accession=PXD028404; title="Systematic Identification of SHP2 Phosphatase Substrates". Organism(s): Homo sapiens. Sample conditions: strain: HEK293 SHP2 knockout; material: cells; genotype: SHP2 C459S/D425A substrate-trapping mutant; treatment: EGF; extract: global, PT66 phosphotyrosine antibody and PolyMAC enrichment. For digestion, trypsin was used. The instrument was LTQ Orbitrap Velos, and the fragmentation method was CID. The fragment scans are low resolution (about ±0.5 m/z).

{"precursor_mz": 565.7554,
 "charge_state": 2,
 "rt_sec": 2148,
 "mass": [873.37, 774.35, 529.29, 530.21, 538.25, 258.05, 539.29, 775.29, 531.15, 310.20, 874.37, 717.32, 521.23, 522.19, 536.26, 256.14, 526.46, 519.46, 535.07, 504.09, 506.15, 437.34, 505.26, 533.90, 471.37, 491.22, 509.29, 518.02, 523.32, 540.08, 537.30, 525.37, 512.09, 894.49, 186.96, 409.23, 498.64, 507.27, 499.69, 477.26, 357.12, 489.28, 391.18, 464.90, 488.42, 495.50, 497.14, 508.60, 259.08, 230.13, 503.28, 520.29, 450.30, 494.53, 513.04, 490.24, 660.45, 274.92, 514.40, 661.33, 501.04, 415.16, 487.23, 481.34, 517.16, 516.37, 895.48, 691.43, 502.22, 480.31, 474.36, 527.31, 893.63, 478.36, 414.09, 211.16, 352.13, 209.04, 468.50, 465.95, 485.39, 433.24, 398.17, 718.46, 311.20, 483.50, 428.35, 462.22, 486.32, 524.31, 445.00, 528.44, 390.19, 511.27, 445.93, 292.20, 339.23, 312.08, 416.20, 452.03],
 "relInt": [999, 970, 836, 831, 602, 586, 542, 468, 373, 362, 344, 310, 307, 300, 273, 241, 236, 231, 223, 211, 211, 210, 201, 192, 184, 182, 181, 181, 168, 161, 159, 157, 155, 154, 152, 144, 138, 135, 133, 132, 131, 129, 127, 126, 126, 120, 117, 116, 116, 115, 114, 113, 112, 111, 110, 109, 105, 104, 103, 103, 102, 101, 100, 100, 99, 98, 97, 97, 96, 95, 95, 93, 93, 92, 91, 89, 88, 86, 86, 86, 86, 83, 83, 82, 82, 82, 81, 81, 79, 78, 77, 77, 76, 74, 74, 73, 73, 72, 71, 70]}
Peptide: AWVGGVGNY[Phospho]K [0.98]
Calculated mass: 1129.4958 Da
Precursor error: +0.4 ppm
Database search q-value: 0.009
Ion assignments: a2 230.13 | b2 258.05 | b3-18 339.23 | b3 357.12 | y2 390.19 | b4 414.09 | b5 471.37 | y3 504.09 | y5 660.45 | y6 717.32 | y6 isotope 718.46 | y7 774.35 | y7 isotope 775.29 | y8 873.37 | y8 isotope 874.37